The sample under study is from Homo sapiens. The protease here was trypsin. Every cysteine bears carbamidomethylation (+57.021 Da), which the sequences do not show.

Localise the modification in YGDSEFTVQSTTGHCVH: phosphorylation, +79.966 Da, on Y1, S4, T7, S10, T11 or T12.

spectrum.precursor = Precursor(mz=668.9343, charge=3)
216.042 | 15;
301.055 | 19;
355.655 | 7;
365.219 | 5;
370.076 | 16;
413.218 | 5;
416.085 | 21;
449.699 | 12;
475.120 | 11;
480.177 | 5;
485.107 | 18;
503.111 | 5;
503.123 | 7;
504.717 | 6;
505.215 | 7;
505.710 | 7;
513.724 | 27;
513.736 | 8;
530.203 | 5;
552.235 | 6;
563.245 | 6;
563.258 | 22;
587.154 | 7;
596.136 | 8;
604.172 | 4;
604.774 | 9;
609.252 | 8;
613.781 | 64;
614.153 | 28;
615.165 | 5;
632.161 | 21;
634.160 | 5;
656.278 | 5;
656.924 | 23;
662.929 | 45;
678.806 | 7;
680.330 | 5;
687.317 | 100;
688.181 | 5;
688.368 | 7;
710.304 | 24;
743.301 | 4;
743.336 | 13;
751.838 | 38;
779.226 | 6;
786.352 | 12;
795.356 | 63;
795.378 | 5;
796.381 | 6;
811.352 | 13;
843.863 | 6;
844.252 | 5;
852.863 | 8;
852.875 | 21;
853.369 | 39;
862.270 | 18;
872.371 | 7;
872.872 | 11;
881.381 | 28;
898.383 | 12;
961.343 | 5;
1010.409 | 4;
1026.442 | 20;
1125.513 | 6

Modification site Y1, peptide Y[+79.9663]GDSEFTVQSTTGHCVH. ion(s): b2 at 301.055, b3 at 416.085 and y14^2 at 795.356 | fits: Y1 | does not fit: S4. Supporting ion data: y11^2 at 613.781, y12^2 at 687.317 and y14^2 at 795.356. Fit: Y1, not T7. Localization to Y1 is in line with y11^2 at 613.781, y12^2 at 687.317 and y14^2 at 795.356; localization to S10 is not.

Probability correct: 99%
Marked peaks:
mz,ion
552.235,y4
609.252,y5
710.304,y6
355.655,y6^2
811.352,y7
898.383,y8
449.699,y8^2
1026.442,y9
513.724,y9^2
1125.513,y10
563.258,y10^2
613.781,y11^2
687.317,y12^2
751.838,y13^2
795.356,y14^2
852.863,y15^2
881.381,y16^2
301.055,b2
416.085,b3
503.123,b4
632.161,b5
779.226,b6
504.717,y9-H2O^2
505.215,y9-NH3^2
604.774,y11-H2O^2
678.806,y12-NH3^2
786.352,y14-H2O^2
843.863,y15-H2O^2
872.371,y16-H2O^2
872.872,y16-NH3^2
485.107,b4-H2O
614.153,b5-H2O
862.270,b7-H2O
961.343,b8-H2O
216.042,a1
475.120,a4
662.929,p-H2O^3